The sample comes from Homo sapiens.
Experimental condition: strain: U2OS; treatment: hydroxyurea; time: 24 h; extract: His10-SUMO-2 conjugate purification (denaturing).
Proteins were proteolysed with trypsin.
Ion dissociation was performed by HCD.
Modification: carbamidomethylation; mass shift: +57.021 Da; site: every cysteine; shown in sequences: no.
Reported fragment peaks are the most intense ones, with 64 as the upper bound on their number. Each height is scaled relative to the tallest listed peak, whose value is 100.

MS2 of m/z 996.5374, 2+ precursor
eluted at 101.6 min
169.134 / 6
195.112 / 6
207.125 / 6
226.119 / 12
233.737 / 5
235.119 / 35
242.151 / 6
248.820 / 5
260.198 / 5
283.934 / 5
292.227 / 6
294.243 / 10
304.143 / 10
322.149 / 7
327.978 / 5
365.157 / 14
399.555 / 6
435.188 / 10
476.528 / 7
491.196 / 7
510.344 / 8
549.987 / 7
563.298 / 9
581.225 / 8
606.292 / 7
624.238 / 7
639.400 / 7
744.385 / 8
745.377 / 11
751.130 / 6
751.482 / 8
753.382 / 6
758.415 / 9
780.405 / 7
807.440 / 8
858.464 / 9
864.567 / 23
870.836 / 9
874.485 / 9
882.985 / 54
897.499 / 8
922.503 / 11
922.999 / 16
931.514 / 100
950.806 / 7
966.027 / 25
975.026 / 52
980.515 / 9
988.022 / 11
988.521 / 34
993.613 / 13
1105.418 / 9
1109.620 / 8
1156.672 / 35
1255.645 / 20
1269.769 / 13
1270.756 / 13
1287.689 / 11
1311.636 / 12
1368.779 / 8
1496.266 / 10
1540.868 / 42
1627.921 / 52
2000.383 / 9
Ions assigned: 260.20 (y2); 510.34 (y4); 751.48 (y6); 864.57 (y7); 993.61 (y8); 1156.67 (y9); 1269.77 (y10); 1540.87 (y13); 1627.92 (y14); 882.99 (y15++); 931.51 (y16++); 365.16 (b3); 624.24 (b6); 922.50 (y16-H2O++); 923.00 (y16-NH3++); 491.20 (b5-H2O); 988.02 (prec-NH3++); 207.13 (internal-PH-CO); 235.12 (internal-PH); 242.15 (internal-LQ); 304.14 (internal-PHS-H2O); 322.15 (internal-PHS)
Likeliest peptide: [Carbamyl]-SPHSGDVLYELLQHILK
Probability correct: 90%
Elemental formula: C90H142N24O27; Mass error: +6.3 ppm; Stretches of unproven order: G5-D6, L12-Q13, H14-I15, L16-K17